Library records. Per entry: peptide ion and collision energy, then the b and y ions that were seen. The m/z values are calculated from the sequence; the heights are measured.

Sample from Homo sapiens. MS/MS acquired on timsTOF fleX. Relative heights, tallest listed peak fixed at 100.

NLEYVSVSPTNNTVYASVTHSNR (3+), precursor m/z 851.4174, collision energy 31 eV
357.177 : 67 "b3"
520.240 : 49 "b4"
617.812 : 76 "y11++"
619.309 : 25 "b5"
706.341 : 40 "b6"
800.401 : 30 "y7"
805.409 : 46 "b7"
830.906 : 91 "y15++"
874.422 : 25 "y16++"
892.441 : 19 "b8"
923.956 : 26 "y17++"
967.472 : 100 "y18++"
1017.006 : 47 "y19++"
1163.059 : 41 "y21++"

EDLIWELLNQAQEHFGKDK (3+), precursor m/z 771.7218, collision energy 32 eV
245.077 : 45 "b2"
358.161 : 16 "b3"
447.256 : 16 "y4"
471.245 : 76 "b4"
494.746 : 28 "y8++"
594.294 : 28 "y10++"
594.325 : 7 "y5"
651.315 : 40 "y11++"
657.324 : 18 "b5"
707.857 : 28 "y12++"
731.383 : 14 "y6"
764.399 : 27 "y13++"
786.367 : 18 "b6"
828.921 : 44 "y14++"
860.420 : 17 "b14++"
860.426 : 13 "y7"
899.451 : 14 "b7"
921.960 : 100 "y15++"
978.502 : 50 "y16++"
1012.535 : 8 "b8"
1035.044 : 24 "y17++"
1059.522 : 17 "y9"
1092.558 : 4 "y18++"
1187.580 : 8 "y10"
1254.636 : 13 "b10"

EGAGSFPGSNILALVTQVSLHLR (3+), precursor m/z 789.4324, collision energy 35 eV
315.130 : 52 "b4"
402.162 : 32 "b5"
425.262 : 24 "y3"
538.346 : 38 "y4"
549.230 : 43 "b6"
583.356 : 24 "y10++"
625.378 : 56 "y5"
646.283 : 5 "b7"
675.417 : 38 "y12++"
703.305 : 24 "b8"
724.446 : 25 "y6"
832.496 : 45 "y15++"
852.505 : 39 "y7"
861.007 : 33 "y16++"
904.380 : 25 "b10"
909.533 : 100 "y17++"
953.553 : 27 "y8"
983.068 : 29 "y18++"
1026.584 : 36 "y19++"
1052.621 : 39 "y9"
1055.094 : 46 "y20++"
1165.705 : 26 "y10"
1236.742 : 13 "y11"

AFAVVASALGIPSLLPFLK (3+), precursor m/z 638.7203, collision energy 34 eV
290.150 : 55 "b3"
457.789 : 100 "y8++"
488.287 : 41 "b5"
504.318 : 44 "y4"
559.324 : 46 "b6"
617.402 : 52 "y5"
646.356 : 59 "b7"
717.393 : 81 "b8"
817.518 : 41 "y7"
830.477 : 58 "b9"
887.499 : 60 "b10"
914.571 : 82 "y8"
1084.677 : 33 "y10"
1197.760 : 9 "y11"

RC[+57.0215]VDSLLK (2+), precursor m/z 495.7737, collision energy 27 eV
460.313 : 74 "y4"
531.234 : 22 "b4"
618.266 : 100 "b5"
731.350 : 79 "b6"
844.435 : 43 "b7"